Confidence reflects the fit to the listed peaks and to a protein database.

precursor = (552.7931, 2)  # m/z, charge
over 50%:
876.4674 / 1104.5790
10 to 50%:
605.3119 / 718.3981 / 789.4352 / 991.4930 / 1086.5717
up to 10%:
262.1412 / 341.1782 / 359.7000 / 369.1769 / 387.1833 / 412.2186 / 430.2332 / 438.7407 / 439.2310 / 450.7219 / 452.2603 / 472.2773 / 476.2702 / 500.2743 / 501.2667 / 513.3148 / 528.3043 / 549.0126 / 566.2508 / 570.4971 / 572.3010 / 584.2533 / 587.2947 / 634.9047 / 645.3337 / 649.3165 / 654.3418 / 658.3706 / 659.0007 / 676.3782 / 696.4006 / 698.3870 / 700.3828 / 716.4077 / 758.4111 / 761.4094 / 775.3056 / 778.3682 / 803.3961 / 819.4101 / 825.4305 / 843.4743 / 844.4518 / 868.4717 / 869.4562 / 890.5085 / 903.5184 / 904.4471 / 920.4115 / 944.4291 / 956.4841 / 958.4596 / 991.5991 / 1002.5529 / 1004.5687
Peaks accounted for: 262.14 y2, 359.70 y5(2+), 369.18 b4-H2O, 387.18 b4, 438.74 y7(2+), 472.28 a5, 476.27 y3, 500.27 b5, 528.30 int(ALEK(+86.04)), 587.29 y4-H2O, 605.31 y4, 700.38 y5-H2O, 718.40 y5, 789.44 y6, 825.43 b7-H2O, 876.47 y7, 958.46 b8, 991.49 y8, 1104.58 parent
Rank 1: LDSALEK(+86.04)DK
Confidence: very likely
Mods: hydroxyisobutyrylation on K7
Formula: C47H81N11O19
Theoretical neutral mass: 1103.5710 Da
Precursor mass error: +0.6 ppm
Matched intensity: 69%
Cleavages seen: 8 of 8
Protein: Mitochondrial inner membrane m-AAA protease component AFG3L2 (Afg3l2, Q8JZQ2)
Species: Mus musculus
Residues whose order the peaks leave open: none

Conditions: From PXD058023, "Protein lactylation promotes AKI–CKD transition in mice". Derived from Mus musculus. Conditions of this sample: material: kidney. Cleaved with trypsin. The mass spectrometer was timsTOF Pro. Where isotope peaks gave a fragment's charge, it was converted to its singly charged m/z.